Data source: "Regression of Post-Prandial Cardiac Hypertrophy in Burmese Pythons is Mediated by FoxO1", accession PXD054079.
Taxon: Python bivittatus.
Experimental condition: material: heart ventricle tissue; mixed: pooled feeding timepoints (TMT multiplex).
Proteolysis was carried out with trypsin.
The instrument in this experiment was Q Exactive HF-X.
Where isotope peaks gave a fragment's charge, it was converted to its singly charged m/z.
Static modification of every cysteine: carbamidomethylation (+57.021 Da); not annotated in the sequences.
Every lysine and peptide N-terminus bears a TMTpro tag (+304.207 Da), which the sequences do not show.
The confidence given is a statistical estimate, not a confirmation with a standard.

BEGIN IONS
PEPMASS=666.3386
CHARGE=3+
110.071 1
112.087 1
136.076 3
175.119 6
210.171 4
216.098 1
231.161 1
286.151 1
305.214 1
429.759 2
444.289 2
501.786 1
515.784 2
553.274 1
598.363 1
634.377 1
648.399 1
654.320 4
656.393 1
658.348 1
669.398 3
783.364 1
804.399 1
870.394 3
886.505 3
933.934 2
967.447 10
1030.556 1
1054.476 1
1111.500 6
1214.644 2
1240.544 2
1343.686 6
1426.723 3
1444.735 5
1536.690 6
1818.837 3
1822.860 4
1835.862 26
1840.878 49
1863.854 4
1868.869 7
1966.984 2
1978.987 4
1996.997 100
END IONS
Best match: RPGAAEGSPSQ[Deamidated]TYSQR (almost certain)
PTMs: deamidation on Q11; Formula: C77[13C]7H134N24[15N]2O30; Calculated mass: 1995.9935 Da; Precursor error: +0.2 ppm; Share of listed intensity explained: 60%; Bonds covered: 11 of 15; Protein match: Fibronectin (FN1, A0A9F5IAW4); Order not fixed by the main ion series: P2-A5, S14-Q15
Explained peaks: 112.087 -> imm(R-NH3); 136.076 -> imm(Y); 175.119 -> y1; 231.161 -> b1++; 286.151 -> y2-NH3; 305.214 -> tag ion; 515.784 -> b8++; 553.274 -> y4; 598.363 -> b3-NH3; 654.320 -> y5; 669.398 -> b4-NH3; 783.364 -> y6; 804.399 -> b13++; 870.394 -> y7; 886.505 -> b6; 967.447 -> y8; 1030.556 -> b8; 1054.476 -> y9; 1111.500 -> y10; 1214.644 -> b10; 1240.544 -> y11; 1343.686 -> b11; 1426.723 -> b12-H2O; 1444.735 -> b12; 1536.690 -> y15; 1996.997 -> p